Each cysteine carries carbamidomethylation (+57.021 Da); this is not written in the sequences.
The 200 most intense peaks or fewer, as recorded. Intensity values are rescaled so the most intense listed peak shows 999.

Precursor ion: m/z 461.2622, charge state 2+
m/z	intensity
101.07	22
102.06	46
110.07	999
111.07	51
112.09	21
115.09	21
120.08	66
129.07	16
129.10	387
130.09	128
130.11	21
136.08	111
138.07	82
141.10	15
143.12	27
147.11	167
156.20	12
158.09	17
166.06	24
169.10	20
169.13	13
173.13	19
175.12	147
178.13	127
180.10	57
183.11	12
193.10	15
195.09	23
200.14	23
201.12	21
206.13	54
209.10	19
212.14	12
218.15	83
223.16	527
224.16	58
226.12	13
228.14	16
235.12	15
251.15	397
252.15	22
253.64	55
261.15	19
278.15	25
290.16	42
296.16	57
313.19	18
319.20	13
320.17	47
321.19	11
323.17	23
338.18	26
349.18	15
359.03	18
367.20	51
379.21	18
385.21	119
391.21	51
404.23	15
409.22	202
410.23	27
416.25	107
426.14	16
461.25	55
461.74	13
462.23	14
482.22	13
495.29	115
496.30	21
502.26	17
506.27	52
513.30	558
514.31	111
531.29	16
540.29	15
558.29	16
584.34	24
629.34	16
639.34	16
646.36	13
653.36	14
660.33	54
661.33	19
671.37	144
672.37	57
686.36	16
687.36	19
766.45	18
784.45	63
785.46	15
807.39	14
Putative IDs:
#1 HLSAPPTAK, 0.99
Mods: none | Calculated mass: 920.5080 Da | Mass error: +2.0 ppm | Explained intensity: 74% | Cleavages seen: 8 of 8 | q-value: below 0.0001 | Protein's organism: Neurospora crassa | Precursor neutral mass: 920.510 Da | Order taken from the database: none
Interpreted peaks: 110.07: immonium H, 513.30: y5, 223.16: a2, 251.15: b2, 129.10: y1-H2O, 409.22: b4, 147.11: y1, 671.37: y7, 130.09: y1-NH3, 495.29: y5-H2O, 514.31: y5 13C, 416.25: y4, 218.15: y2, 784.45: y8, 224.16: a2 13C, 296.16: PPT internal, 253.64: b5++, 506.27: b5, 391.21: b4-H2O, 111.07: immonium H 13C, 367.20: APPT internal, 320.17: b3-H2O, 410.23: b4 13C, 338.18: b3, 278.15: PPT-H2O internal, 584.34: y6, 200.14: y2-H2O, 252.15: b2 13C, 496.30: y5-H2O 13C, 201.12: y2-NH3, 130.11: y1-H2O 13C, 169.10: AP internal, 379.21: b8-H2O++, 766.45: y8-H2O, 686.36: b7-H2O, 141.10: AP-CO internal, 653.36: y7-H2O, 319.20: y3

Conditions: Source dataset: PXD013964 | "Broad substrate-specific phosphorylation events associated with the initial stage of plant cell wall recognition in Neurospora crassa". Source organism: Neurospora crassa. Sample conditions: strain: FGSC 2489; genotype: wild type; medium: Vogel's salts, pre-grown on 2% sucrose; treatment: D-galacturonic acid + L-rhamnose; dose: 1 mM each; time: 2 minute. Digestion enzyme: trypsin. Note that the instrument was Q Exactive.